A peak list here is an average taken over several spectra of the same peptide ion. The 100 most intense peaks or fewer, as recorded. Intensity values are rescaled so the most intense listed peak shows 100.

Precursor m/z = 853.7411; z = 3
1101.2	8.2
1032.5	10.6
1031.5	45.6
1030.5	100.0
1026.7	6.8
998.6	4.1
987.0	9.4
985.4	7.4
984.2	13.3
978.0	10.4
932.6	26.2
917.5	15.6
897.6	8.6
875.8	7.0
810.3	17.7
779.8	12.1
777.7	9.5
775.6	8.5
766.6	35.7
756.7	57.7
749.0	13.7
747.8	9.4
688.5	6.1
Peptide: NKTS[+79.9663]YNEIPNLTNTNSISNINK (confidence 35%); else NKT[+79.9663]SYNEIPNLTNTNSISNINK (confidence 20%); else NKTSY[+79.9663]NEIPNLTNTNSISNINK (confidence 5%); else another sequence or form (confidence 40%)
Fragment matches for the first candidate: 1030.5: b8+ | 1031.5: b8+ M+1 | 932.6: b8-H3PO4+ | 917.5: b7+ | 984.2: b17-H2O++ | 775.6: y7+ | 1101.2: b20-H3PO4++ | 688.5: y6+

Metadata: Taxon: Plasmodium falciparum. Frag. method: CID. Low-resolution MS/MS; allow 0.5 m/z on fragment masses.